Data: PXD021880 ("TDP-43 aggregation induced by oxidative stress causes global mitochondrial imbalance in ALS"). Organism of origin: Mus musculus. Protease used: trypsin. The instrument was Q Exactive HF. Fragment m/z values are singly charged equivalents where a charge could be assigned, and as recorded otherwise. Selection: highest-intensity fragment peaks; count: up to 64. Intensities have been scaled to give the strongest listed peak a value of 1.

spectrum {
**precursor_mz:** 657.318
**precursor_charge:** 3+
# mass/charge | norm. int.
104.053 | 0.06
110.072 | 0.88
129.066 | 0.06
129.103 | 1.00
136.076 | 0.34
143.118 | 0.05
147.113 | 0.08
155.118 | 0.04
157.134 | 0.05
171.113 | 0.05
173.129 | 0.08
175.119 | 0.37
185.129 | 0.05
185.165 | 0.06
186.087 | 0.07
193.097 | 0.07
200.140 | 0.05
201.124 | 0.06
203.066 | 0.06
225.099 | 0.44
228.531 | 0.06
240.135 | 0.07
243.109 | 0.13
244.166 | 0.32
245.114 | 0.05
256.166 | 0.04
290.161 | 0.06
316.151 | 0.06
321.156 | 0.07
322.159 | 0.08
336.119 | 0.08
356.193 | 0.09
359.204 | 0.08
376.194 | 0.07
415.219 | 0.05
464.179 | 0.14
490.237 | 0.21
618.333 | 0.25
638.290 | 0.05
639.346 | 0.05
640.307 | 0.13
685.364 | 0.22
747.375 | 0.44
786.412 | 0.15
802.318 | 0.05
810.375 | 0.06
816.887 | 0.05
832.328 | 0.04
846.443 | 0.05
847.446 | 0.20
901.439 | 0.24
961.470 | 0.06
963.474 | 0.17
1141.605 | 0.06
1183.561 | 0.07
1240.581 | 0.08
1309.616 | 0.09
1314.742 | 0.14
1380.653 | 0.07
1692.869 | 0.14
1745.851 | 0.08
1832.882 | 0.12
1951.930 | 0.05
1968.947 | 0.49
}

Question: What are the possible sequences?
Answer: HSLSGSSPGMKDTPQTPSR [confident, 99%]

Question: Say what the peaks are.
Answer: 104.053 [M immonium] | 110.072 [H immonium] | 175.119 [y1] | 225.099 [b2] | 359.204 [y3] | 638.290 [b7-H2O] | 685.364 [y6] | 786.412 [y7] | 810.375 [b9] | 816.887 [y16++] | 901.439 [y8] | 1745.851 [y17] | 1832.882 [y18]

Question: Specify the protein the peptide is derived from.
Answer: Serine/arginine repetitive matrix protein 2 (Srrm2, Q8BTI8), residues 1413 to 1431.

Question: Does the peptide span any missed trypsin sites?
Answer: Number missed: 1, directly after K11.